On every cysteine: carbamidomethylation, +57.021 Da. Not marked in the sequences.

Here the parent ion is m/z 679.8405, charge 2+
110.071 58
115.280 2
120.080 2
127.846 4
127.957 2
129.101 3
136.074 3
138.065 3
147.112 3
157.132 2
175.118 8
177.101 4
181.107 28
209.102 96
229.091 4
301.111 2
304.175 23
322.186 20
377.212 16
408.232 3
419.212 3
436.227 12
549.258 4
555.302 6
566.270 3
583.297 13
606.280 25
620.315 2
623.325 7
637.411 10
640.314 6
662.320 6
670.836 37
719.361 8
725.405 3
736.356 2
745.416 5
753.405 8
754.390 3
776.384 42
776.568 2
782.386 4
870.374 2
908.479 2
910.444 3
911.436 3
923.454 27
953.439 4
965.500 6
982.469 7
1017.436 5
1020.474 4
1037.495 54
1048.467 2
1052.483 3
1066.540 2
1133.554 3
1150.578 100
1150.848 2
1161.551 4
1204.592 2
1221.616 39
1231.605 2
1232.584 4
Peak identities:
m/z 175.118: y1
m/z 377.212: y3
m/z 549.258: y5
m/z 606.280: y6
m/z 719.361: y7
m/z 776.384: y8
m/z 923.454: y9
m/z 1037.495: y10
m/z 1150.578: y11
m/z 1221.616: y12
m/z 209.102: b2
m/z 322.186: b3
m/z 436.227: b4
m/z 583.297: b5
m/z 640.314: b6
m/z 753.405: b7
m/z 982.469: b10
m/z 1020.474: y10-NH3
m/z 1133.554: y11-NH3
m/z 1204.592: y12-NH3
m/z 304.175: b3-H2O
m/z 566.270: b5-NH3
m/z 181.107: a2
m/z 408.232: a4
m/z 555.302: a5
m/z 725.405: a7
m/z 670.836: precursor-H2O^2+
m/z 110.071: H immonium
m/z 120.080: F immonium
Ranking:
1) HALNFGIGGDTTR (0.99)
Elemental formula: C58H91N19O19 | Share of listed intensity explained: 84% | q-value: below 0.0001 | Organism: Homo sapiens | Order taken from the database: G9-D10

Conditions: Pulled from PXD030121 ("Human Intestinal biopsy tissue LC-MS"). The sample under study is from Homo sapiens. Conditions of this sample: material: colon biopsy tissue; clinical group: severe ulcerative colitis; treatment: none (no infliximab history). The digest was prepared with trypsin. How were the spectra acquired? On Orbitrap Exploris 480, using HCD.